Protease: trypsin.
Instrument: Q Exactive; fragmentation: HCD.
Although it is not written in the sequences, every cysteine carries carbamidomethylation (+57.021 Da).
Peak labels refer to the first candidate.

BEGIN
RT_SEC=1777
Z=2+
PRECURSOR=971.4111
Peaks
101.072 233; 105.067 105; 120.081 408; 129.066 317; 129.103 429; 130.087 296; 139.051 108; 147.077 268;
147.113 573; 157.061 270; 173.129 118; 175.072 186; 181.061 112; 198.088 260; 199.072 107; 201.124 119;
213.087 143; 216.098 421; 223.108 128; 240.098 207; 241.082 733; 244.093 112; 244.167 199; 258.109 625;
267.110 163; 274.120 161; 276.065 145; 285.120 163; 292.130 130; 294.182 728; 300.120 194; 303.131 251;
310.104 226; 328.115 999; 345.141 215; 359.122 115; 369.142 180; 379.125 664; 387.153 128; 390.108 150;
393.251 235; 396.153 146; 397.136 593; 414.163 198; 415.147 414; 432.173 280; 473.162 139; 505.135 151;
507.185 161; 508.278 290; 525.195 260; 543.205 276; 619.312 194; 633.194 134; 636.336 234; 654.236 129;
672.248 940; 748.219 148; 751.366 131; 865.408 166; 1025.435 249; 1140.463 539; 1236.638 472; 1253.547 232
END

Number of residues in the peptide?
16 amino acid residues.

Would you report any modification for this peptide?
No, there is none to report.

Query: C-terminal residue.
It is lysine (K).

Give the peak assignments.
y_1 = 147.113; y_2 = 294.182; y_3 = 393.251; y_4 = 508.278; y_5 = 636.336; y_6 = 751.366; y_7 = 865.408; y_8 = 1025.435; y_9 = 1140.463; y_10 = 1253.547; b_2 = 258.109; b_3 = 345.141; b_4 = 432.173; y_1-H2O = 129.103; y_1-NH3 = 130.087; y_5-NH3 = 619.312; b_2-H2O = 240.098; b_2-NH3 = 241.082; b_3-NH3 = 328.115; b_4-H2O = 414.163; b_4-NH3 = 415.147; b_5-NH3 = 543.205; b_6-NH3 = 672.248; a_1 = 101.072; internal SS-CO = 147.077; internal SS-H2O = 157.061; internal SS = 175.072; internal SQ-H2O = 198.088; internal SQ = 216.098; internal DQ = 244.093; internal DC = 276.065; internal SSQ-H2O = 285.120; internal SSQ = 303.131; internal DQD = 359.122; internal DCN = 390.108; internal NDQD = 473.162; internal DCND = 505.135; imm(F) = 120.081

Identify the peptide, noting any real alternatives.
QESSQEIDCNDQDVFK
Match confidence: 99%

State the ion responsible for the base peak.
m/z 328.115 is identified as b_3-NH3, representing the first 3 residues (QES), charge 1+ after loss of ammonia.

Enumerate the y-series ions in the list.
y1, y2, y3, y4, y5, y6, y7, y8, y9 and y10.

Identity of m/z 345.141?
mz=345.141; ion=b_3; description=the first 3 residues (QES), charge 1+

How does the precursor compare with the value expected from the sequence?
By calculation the m/z is 971.4102, which means an error of +1.0 ppm.